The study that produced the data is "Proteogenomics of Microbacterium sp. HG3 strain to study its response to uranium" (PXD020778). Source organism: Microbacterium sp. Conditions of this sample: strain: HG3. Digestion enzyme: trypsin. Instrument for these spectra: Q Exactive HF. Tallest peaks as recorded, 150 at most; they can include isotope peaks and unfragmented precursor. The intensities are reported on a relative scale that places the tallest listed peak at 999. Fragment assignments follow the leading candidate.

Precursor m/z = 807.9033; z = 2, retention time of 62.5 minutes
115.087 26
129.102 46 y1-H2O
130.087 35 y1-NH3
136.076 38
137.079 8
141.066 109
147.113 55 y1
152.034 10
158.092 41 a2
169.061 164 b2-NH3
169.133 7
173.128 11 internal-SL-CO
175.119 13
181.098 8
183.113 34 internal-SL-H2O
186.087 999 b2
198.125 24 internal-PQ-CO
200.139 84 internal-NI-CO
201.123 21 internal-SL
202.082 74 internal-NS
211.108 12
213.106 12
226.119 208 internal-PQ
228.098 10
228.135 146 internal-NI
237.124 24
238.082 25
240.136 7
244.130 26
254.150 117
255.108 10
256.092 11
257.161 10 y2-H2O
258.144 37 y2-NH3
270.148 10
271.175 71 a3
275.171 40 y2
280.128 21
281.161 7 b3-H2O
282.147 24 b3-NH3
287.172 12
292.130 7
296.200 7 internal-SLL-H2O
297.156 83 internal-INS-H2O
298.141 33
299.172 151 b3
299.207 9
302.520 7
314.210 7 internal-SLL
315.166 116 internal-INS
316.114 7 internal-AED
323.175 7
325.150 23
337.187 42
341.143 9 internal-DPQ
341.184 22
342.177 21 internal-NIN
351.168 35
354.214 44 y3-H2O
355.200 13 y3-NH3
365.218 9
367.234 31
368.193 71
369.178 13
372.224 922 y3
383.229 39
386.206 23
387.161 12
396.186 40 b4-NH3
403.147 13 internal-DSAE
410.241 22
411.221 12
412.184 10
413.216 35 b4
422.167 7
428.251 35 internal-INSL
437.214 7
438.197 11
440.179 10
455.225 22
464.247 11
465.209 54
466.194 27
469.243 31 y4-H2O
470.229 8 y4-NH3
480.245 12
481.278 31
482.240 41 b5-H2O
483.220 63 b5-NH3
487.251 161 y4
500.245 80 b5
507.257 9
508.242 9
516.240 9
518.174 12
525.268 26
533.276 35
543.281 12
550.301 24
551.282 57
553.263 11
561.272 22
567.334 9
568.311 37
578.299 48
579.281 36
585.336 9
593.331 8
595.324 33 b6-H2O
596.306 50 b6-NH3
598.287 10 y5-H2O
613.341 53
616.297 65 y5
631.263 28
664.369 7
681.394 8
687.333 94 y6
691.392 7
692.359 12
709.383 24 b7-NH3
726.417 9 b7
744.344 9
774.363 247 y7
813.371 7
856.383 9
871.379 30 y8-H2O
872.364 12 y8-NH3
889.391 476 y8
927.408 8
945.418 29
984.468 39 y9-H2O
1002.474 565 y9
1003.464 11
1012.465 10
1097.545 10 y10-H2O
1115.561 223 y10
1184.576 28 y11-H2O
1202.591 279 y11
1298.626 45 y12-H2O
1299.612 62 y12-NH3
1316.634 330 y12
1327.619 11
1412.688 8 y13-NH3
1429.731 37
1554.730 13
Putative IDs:
1) ANINSLLDSAEDPQK | 99%
Elemental formula: C67H111N19O27
Monoisotopic mass: 1613.7897 Da
Backbone bonds with an ion: 13 of 14
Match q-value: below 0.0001
Order not fixed by the main ion series: A1-N2